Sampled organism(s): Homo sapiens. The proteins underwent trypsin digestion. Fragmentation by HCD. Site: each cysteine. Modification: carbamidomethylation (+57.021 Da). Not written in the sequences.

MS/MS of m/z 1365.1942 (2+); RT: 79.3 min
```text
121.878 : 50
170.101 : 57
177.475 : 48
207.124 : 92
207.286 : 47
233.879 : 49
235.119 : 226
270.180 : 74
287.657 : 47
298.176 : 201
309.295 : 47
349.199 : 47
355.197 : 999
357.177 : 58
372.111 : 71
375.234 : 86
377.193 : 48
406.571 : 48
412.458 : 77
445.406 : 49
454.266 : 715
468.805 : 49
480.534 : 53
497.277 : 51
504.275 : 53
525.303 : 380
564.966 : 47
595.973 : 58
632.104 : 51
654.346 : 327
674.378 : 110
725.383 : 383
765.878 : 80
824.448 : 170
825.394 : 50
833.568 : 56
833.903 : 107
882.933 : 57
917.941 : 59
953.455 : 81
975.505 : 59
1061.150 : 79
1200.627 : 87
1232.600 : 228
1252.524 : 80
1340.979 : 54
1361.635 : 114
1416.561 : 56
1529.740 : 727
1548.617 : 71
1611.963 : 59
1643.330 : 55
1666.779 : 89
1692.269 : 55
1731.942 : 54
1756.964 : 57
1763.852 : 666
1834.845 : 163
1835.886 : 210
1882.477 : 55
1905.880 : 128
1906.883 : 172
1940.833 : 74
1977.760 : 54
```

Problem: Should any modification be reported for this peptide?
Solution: Yes, it bears acetylation on the N-terminus.

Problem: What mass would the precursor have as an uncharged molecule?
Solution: 2728.374 Da, the result of (m/z minus 1.00728) times 2.

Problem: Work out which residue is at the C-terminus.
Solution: Arginine [R].

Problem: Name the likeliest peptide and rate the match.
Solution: (+42.01)-AALGVAEAVAAPHPAEGAETAEAVELSR
Probability correct: 99%

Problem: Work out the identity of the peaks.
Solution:
y3	375.234
y4	504.275
y6	674.378
y9	975.505
y12	1232.600
y13	1361.635
y15	1529.740
y16	1666.779
y16^2	833.903
y17	1763.852
y18^2	917.941
y19^2	953.455
b3	298.176
b4	355.197
b5	454.266
b6	525.303
b7	654.346
b8	725.383
b9	824.448
b13	1200.627
y16-NH3^2	825.394
a3	270.180
internal PH-CO	207.124
internal PH	235.119
internal GVAE	357.177
internal AAPH	377.193